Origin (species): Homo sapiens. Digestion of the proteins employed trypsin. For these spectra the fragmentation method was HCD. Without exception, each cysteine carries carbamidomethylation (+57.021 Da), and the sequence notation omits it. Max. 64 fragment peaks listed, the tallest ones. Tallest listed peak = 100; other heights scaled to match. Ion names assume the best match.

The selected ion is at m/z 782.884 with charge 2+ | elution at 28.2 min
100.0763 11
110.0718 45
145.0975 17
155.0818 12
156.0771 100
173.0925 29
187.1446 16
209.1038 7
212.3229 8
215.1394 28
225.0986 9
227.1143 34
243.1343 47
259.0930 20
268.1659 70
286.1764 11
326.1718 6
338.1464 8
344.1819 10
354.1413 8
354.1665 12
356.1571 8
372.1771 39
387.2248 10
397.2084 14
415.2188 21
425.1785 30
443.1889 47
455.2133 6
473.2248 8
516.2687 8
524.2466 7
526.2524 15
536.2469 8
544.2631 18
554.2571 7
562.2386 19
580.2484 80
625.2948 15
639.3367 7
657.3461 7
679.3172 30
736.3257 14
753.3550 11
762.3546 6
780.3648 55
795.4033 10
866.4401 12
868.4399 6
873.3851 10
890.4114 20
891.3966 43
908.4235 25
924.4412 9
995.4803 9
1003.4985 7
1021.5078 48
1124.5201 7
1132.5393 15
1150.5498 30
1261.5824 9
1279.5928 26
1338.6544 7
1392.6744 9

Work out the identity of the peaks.
110.0718 [immonium H] | 145.0975 [a2] | 155.0818 [b2-18] | 156.0771 [y1] | 173.0925 [b2] | 187.1446 [int. TL-28] | 209.1038 [y2-18] | 215.1394 [int. TL] | 225.0986 [int. HS] | 227.1143 [y2] | 243.1343 [int. LE] | 259.0930 [int. EE] | 268.1659 [b3-18] | 286.1764 [b3] | 326.1718 [int. TLE-18] | 338.1464 [y3-18] | 344.1819 [int. TLE] | 354.1413 [int. HSE] | 354.1665 [int. LEE-18] | 356.1571 [y3] | 372.1771 [int. LEE] | 387.2248 [a4] | 397.2084 [b4-18] | 415.2188 [b4] | 425.1785 [y4-18] | 443.1889 [y4] | 473.2248 [int. TLEE] | 516.2687 [a5] | 526.2524 [b5-18] | 544.2631 [b5] | 562.2386 [y5-18] | 580.2484 [y5] | 639.3367 [b6-18] | 657.3461 [b6] | 679.3172 [y6] | 762.3546 [y7-18] | 780.3648 [y7] | 868.4399 [b8-18] | 890.4114 [y8-18] | 891.3966 [y8-17] | 908.4235 [y8] | 1003.4985 [y9-18] | 1021.5078 [y9] | 1132.5393 [y10-18] | 1150.5498 [y10] | 1261.5824 [y11-18] | 1279.5928 [y11] | 1338.6544 [b12] | 1392.6744 [y12]

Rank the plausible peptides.
1) ATLEELQTVHSEAH: secure